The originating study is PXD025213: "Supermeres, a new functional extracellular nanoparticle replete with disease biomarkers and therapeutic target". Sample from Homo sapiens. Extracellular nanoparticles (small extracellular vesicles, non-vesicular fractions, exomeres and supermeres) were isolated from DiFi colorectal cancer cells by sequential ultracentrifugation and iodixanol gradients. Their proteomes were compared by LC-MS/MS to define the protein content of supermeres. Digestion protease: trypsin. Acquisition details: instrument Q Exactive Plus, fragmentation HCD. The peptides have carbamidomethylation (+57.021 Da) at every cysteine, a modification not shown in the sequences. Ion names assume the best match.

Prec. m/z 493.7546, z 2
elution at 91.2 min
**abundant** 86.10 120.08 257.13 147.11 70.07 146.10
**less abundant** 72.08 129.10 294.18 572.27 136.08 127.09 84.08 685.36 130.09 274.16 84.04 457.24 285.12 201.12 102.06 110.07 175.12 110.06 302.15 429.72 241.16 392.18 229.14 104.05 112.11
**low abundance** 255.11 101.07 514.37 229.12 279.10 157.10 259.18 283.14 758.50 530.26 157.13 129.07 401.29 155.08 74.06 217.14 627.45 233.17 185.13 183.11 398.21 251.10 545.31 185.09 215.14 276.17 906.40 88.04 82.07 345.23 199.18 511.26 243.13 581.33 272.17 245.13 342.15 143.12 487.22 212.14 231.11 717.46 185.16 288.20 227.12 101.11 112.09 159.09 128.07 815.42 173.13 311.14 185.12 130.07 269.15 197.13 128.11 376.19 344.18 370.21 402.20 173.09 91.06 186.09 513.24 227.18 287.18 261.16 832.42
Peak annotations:
147.11 y1 +K
294.18 y2 +F
457.24 y3 +Y
572.27 y4 +D
685.36 y5 +L
832.42 y6 +F
155.08 b1 +(+26.02)-Q
302.15 b2 +F
530.26 b4 +LD
129.10 y1-H2O
130.09 y1-NH3
276.17 y2-H2O
285.12 b2-NH3
398.21 b3-NH3
513.24 b4-NH3
127.09 a1
274.16 a2
201.12 int(LD-CO)
229.12 int(LD)
233.17 int(FL-CO)
251.10 int(DY-CO)
261.16 int(FL)
279.10 int(DY)
283.14 int(YF-CO)
311.14 int(YF)
376.19 int(FLD)
392.18 int(LDY)
84.04 imm Q-NH3
84.08 imm K-NH3
86.10 imm L/I
88.04 imm D
101.07 imm Q
101.11 imm K
120.08 imm F
136.08 imm Y
Match: (+26.02)-QFLDYFK, 85%
Calculated mass: 985.4909 Da | Intensity explained: 60% | Cleavages seen: 6 of 6 | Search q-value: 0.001 | Organism: Homo sapiens | Measured neutral mass: 985.495 Da | Residues the ladder does not order: none